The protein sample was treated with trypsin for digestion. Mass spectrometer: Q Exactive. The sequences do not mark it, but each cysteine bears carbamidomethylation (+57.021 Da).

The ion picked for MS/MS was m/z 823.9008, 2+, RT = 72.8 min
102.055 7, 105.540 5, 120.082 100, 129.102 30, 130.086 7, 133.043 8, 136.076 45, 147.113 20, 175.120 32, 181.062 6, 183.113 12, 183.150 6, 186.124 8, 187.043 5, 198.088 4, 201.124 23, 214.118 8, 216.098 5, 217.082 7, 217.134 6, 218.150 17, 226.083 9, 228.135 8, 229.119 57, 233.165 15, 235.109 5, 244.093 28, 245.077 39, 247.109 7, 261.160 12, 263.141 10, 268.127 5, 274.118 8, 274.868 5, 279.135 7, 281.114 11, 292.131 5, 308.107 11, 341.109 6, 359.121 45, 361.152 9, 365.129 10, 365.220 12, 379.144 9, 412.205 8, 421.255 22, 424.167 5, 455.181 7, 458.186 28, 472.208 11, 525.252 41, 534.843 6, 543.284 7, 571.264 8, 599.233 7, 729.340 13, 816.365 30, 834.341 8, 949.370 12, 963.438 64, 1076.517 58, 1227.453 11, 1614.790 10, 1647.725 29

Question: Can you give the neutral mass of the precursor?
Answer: 1645.787 Da, which is the difference m/z − 1.00728 multiplied by 2.

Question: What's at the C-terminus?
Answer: Lysine (K)

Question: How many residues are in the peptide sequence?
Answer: Peptide length = 14 residues.

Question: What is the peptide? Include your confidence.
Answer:
- IDENVLFSGFCFAK (confidence 0.99)

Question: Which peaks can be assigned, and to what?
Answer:
102.055	imm(E)
120.082	imm(F)
129.102	y1-H2O+
130.086	y1-NH3+
133.043	imm(C(cam))
147.113	y1+
186.124	int. NV-CO
201.124	a2+
214.118	int. NV
216.098	int. EN-CO
217.082	int. DE-CO
218.150	y2+
226.083	int. EN-H2O
229.119	b2+
233.165	int. LF-CO
235.109	int. FS
244.093	int. EN
245.077	int. DE
261.160	int. LF
274.118	int. FSG-H2O
292.131	int. FSG
308.107	int. FC
341.109	int. DEN-H2O
359.121	int. DEN
365.129	int. GFC
365.220	y3+
379.144	int. CFA
455.181	b4-NH3+
458.186	int. DENV
472.208	b4+
525.252	y4+
571.264	b5+
729.340	y6+
816.365	y7+
963.438	y8+
1076.517	y9+

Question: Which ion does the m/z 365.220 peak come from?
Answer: mz=365.220; ion=y3+; description=the last 3 residues (FAK), charge 1+

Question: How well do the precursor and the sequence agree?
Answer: The theoretical m/z is 823.8978, which gives an error of +3.7 ppm.

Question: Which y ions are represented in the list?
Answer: y1, y2, y3, y4, y6, y7, y8 and y9.

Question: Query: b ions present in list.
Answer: b2, b4 and b5.